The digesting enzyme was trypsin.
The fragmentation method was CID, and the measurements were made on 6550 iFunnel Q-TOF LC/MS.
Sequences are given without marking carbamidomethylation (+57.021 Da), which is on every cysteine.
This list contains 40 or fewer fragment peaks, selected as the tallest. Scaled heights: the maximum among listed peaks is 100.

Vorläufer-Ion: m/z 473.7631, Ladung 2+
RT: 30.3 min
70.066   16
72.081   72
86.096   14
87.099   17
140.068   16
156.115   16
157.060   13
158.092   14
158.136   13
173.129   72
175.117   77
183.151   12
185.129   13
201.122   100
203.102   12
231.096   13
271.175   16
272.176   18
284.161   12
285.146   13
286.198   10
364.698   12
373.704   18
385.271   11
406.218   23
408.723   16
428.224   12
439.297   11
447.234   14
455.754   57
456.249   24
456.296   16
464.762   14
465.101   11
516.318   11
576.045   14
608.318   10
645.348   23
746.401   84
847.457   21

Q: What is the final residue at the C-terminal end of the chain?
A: The residue is arginine (R).

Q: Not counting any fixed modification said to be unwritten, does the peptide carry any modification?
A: No modifications to list.

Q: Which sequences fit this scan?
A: VTTEEVLR 99%

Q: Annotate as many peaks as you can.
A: V immonium (72.081), L/I immonium (86.096), y1-NH3 (158.092), a2 (173.129), y1 (175.117), b2 (201.122), int. TT (203.102), int. TE (231.096), y2-NH3 (271.175), b3-H2O (284.161), y6-H2O(2+) (364.698), y6(2+) (373.704), parent-H2O(2+) (464.762), y4 (516.318), y5 (645.348), y6 (746.401), y7 (847.457)

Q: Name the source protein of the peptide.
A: Small ribosomal subunit protein bS18c (L484_009617, W9RTR0, Morus notabilis), residues 182 to 189.

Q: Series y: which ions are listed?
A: y1, y4, y5, y6 and y7.

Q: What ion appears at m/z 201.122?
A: m/z 201.122 is due to b2, that is, the first 2 residues (VT), charge 1+.

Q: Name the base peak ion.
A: You are looking at b2 at m/z 201.122, which corresponds to the first 2 residues (VT), charge 1+.